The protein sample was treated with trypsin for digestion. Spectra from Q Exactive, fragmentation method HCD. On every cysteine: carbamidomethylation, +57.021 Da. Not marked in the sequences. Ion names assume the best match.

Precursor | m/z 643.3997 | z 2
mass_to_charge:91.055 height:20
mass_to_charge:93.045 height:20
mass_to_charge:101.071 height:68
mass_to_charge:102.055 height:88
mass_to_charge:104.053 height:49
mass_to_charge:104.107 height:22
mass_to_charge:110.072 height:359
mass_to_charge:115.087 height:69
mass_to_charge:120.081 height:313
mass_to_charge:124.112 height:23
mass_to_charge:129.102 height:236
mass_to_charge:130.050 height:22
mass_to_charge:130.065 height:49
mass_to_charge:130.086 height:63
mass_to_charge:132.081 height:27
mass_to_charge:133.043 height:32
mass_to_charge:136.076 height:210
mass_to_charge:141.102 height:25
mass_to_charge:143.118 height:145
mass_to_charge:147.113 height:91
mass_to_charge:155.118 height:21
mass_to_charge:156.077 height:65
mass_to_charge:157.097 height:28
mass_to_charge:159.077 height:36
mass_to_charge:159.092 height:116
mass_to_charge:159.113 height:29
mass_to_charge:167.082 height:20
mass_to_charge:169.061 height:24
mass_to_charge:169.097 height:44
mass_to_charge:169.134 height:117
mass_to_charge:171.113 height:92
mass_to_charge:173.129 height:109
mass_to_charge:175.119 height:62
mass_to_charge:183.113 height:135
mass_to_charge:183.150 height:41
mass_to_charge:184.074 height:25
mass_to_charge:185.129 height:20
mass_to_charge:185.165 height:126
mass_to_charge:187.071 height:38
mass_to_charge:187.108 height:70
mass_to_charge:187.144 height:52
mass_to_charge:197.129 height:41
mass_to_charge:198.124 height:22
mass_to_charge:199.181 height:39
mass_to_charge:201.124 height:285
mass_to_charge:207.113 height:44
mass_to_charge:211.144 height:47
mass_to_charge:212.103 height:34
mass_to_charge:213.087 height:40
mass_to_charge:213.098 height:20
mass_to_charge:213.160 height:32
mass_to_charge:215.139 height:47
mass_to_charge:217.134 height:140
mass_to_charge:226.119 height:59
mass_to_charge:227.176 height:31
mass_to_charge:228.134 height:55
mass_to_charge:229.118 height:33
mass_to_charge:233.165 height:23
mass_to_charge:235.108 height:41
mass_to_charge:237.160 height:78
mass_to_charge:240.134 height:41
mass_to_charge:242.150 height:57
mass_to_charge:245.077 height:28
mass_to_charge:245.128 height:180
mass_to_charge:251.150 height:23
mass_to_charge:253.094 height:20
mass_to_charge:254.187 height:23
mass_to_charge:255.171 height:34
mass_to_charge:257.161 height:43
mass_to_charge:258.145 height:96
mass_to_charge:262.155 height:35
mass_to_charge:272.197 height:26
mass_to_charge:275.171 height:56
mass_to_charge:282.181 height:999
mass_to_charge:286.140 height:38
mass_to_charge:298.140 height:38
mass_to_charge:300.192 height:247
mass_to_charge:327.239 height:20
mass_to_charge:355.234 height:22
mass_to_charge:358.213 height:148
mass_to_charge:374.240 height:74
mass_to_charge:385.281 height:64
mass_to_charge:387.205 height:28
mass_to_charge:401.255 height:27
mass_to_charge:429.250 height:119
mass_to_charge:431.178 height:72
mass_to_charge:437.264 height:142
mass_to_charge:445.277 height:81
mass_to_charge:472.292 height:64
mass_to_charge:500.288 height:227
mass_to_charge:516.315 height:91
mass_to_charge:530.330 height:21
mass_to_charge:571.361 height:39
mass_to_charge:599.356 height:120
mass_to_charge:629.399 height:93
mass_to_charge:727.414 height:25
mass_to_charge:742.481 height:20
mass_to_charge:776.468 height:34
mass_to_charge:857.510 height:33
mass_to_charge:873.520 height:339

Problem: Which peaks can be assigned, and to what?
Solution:
y1 147.113
y2 275.171
y3 374.240
y4 445.277
y5 516.315
y6 629.399
y7 776.468
y8 873.520
y8++ 437.264
b2 201.124
b3 300.192
y1-H2O 129.102
y1-NH3 130.086
y2-H2O 257.161
y2-NH3 258.145
b2-H2O 183.113
b3-H2O 282.181
a2 173.129
a3 272.197
AAV internal 242.150
LAAV internal 355.234
IPF internal 358.213
PFLA internal 429.250
PFLAA internal 500.288
PFLAAV internal 599.356
imm Q 101.071
imm F 120.081

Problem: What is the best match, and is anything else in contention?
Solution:
1) LSVIPFLAAVQK: 99%

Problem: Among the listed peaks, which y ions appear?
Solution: y1, y2, y3, y4, y5, y6, y7 and y8.

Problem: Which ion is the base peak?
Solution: The annotation at m/z 282.181 is b3-H2O, which stands for the first 3 residues (LSV), charge 1+ after loss of water.

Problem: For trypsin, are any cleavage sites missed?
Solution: None.

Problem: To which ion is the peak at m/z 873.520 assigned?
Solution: The ion observed at m/z 873.520 is y8. It represents the last 8 residues (PFLAAVQK), charge 1+.